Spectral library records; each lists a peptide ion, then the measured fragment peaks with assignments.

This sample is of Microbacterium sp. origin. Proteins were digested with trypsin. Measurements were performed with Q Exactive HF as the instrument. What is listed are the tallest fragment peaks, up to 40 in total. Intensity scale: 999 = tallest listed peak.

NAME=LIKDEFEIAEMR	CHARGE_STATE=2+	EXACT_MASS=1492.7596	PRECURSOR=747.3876
Ion m/z  height  annotation
121.452  46
129.102  999
175.119  148  y1
199.181  284  a2
213.311  50
226.119  46
244.129  88  int(KD)
506.239  57  y4
619.321  61  y5
895.436  183  y7
1024.471  201  y8
1139.491  476  y9
1267.581  300  y10
ID confidence: secure

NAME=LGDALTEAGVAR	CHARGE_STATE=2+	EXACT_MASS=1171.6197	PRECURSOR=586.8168
Ion m/z  height  annotation
86.097  999  imm L/I
110.071  44
129.102  126
143.118  53  a2
158.093  43  y1-NH3
171.113  80  b2
175.119  242  y1
244.093  57  int(GDA)
286.139  318  b3
288.205  47
329.183  77  a4
357.177  195  b4
402.246  53  y4
442.266  50
473.284  161  y5
602.325  181  y6
703.376  607  y7
816.459  273  y8
887.498  69  y9
1002.521  49  y10
1059.553  71  y11
ID confidence: secure